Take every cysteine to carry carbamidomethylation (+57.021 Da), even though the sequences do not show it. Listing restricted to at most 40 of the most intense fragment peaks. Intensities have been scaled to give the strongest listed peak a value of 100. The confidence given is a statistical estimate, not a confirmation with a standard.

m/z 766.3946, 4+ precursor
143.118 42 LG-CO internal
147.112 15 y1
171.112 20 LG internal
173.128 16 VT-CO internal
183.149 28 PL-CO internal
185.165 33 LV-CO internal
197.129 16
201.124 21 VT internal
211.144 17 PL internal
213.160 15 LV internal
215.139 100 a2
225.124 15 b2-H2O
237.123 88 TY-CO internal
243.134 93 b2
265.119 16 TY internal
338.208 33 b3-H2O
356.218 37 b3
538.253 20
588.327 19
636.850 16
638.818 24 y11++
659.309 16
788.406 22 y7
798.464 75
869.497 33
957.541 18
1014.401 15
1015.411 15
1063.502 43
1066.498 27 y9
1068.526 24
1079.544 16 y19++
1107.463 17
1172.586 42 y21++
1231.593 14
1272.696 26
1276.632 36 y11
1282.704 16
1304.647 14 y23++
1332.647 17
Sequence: ELLVTYGEDTADRPLLPIYN[Deamidated]HLGYGNK
Confidence: fairly high
PTMs: deamidation on N20
Monoisotopic mass: 3061.5397 Da
Intensity explained: 66%
Bond coverage: 9 of 26
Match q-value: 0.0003
Protein's organism: Rattus norvegicus
Precursor neutral mass: 3061.549 Da
Residues whose order the peaks leave open: E1-L2, T5-Y6, G7-E8, D9-L16, P17-I18, Y19-N20, H21-N26

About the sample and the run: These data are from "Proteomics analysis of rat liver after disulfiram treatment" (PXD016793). The sample originates from Rattus norvegicus. The study asks how long-term dietary disulfiram changes the liver proteome in relation to its anti-obesity effects. Male Sprague-Dawley rats were fed standard diet alone or supplemented with a low or high dose of disulfiram for 12 weeks (8 per group). Livers were analysed by label-free proteomics. Experimental condition: strain: Sprague-Dawley; material: liver; treatment: none (standard diet alone); dose: 0 mg/kg body weight; medium: standard diet; time: 12 weeks. Digestion: trypsin. For these measurements the instrument was Q Exactive and fragmentation was done by HCD.